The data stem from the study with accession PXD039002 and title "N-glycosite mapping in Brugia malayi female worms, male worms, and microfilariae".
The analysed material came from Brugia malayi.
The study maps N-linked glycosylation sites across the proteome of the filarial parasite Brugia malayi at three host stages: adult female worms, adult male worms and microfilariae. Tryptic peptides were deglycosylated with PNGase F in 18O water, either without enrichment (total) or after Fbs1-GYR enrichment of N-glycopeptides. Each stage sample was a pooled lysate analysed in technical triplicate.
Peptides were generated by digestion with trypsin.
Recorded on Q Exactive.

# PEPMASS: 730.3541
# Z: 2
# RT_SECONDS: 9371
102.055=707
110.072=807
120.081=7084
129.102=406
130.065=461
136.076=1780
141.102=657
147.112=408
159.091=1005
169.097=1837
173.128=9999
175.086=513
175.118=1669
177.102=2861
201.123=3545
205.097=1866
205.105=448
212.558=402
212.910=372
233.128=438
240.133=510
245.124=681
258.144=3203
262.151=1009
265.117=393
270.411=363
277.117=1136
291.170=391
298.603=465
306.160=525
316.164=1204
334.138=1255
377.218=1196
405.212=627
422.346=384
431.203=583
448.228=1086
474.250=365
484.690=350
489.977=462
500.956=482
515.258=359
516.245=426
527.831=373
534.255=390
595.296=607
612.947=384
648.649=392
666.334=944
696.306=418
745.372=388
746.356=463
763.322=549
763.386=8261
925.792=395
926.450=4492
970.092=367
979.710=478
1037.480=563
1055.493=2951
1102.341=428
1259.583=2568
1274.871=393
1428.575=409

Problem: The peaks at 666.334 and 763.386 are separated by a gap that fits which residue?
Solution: The distance between the peaks is 97.052, which fits the residue mass of proline (P), 97.053.

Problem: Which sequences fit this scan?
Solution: SLGFEYPAFWSR - near certain

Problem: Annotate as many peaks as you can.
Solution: 175.118 -> y1; 262.151 -> y2; 448.228 -> y3; 595.296 -> y4; 666.334 -> y5; 763.386 -> y6; 926.450 -> y7; 1055.493 -> y8; 1259.583 -> y10; 201.123 -> b2; 258.144 -> b3; 405.212 -> b4; 534.255 -> b5; 245.124 -> y2-17; 431.203 -> y3-17; 745.372 -> y6-18; 746.356 -> y6-17; 1037.480 -> y8-18; 240.133 -> b3-18; 516.245 -> b5-18; 173.128 -> a2; 377.218 -> a4; 141.102 -> internal-PA-28; 169.097 -> internal-PA; 177.102 -> internal-GF-28; 205.097 -> internal-GF; 277.117 -> internal-FE; 316.164 -> internal-PAF; 334.138 -> internal-GFE; 102.055 -> immonium E; 120.081 -> immonium F; 136.076 -> immonium Y; 159.091 -> immonium W

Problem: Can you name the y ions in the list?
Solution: y1, y2, y3, y4, y5, y6, y7, y8 and y10.

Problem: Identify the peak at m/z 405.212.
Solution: The peak at m/z 405.212 is the ion b4, which here means the first 4 residues (SLGF), charge 1+.